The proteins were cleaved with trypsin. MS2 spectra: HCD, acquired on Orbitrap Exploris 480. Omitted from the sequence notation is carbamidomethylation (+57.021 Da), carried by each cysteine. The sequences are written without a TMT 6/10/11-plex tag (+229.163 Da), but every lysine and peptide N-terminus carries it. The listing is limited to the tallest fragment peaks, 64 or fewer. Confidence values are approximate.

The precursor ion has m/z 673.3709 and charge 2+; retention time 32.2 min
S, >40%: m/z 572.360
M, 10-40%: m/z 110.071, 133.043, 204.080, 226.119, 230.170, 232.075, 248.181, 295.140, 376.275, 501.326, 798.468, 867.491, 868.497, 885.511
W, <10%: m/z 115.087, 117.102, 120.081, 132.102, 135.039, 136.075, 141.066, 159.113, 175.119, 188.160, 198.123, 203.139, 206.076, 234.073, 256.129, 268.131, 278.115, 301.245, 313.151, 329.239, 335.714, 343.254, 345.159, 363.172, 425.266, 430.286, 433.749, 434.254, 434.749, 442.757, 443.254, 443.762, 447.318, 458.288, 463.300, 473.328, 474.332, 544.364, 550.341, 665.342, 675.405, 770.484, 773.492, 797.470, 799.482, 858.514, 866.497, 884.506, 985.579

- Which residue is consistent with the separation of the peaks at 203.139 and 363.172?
  Difference 160.033, in line with cysteine (C) with carbamidomethylation (residue mass 160.031).

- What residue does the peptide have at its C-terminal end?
  That is leucine or isoleucine (L/I).

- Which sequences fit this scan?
  VTAAPQSVCAL (99%)

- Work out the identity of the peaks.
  {"y1": 132.10, "immonium C(cam)": 133.04, "y2": 203.14, "cleaved tag": 230.17, "PQS-H2O internal": 295.14, "a1": 301.25, "PQS internal": 313.15, "b1": 329.24, "y3-H2O": 345.16, "y3": 363.17, "b2": 430.29, "a3": 473.33, "b3": 501.33, "a4": 544.36, "b4": 572.36, "b6": 797.47, "b7-H2O": 866.50, "b7-NH3": 867.49, "b7-NH3 iso1": 868.50, "b7": 884.51}

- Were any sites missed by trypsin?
  Missed cleavages: none.